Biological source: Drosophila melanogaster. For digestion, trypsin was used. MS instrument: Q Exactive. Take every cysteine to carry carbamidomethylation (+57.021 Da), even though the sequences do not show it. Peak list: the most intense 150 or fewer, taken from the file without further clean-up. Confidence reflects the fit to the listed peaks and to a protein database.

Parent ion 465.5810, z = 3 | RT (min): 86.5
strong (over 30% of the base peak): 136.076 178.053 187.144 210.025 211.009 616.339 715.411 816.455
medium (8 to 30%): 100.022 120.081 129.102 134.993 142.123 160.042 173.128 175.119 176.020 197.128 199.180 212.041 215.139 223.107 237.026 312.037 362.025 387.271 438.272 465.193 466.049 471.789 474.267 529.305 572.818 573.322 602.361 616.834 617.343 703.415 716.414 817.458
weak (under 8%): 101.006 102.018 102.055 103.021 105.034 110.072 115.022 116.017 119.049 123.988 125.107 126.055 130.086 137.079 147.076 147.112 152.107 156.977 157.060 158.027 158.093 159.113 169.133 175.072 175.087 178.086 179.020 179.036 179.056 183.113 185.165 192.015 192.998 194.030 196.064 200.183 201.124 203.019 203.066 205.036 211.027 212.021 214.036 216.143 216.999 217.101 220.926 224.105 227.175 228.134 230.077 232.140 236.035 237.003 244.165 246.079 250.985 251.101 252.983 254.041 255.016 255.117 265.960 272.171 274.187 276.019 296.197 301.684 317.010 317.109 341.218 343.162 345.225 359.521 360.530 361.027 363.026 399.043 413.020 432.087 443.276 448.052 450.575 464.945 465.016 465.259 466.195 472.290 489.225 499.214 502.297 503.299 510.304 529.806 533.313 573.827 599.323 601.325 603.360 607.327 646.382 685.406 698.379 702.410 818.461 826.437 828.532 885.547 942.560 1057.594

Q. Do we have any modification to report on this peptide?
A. The answer is no.

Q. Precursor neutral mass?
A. 1393.721 Da, i.e. (m/z − 1.00728) × 3.

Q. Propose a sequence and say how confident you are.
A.
  YSSDGGLIKEIGR | 99%

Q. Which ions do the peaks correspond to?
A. 175.119 is y1, 232.140 is y2, 345.225 is y3, 474.267 is y4, 602.361 is y5, 301.684 is y5++, 828.532 is y7, 885.547 is y8, 443.276 is y8++, 471.789 is y9++, 1057.594 is y10, 529.305 is y10++, 572.818 is y11++, 616.339 is y12++, 251.101 is b2, 158.093 is y1-NH3, 607.327 is y12-H2O++, 223.107 is a2, 228.134 is GGL internal, 230.077 is DGG internal, 317.109 is SDGG internal, 341.218 is GGLI internal, 343.162 is DGGL internal, 102.055 is immonium E, 136.076 is immonium Y, 137.079 is immonium Y 13C, 472.290 is y9++ 13C, 529.806 is y10++ 13C, 573.322 is y11++ 13C, 573.827 is y11++ 13C2, 603.360 is y5 13C

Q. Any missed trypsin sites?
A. The missed-cleavage count is 1, with no cut after K9.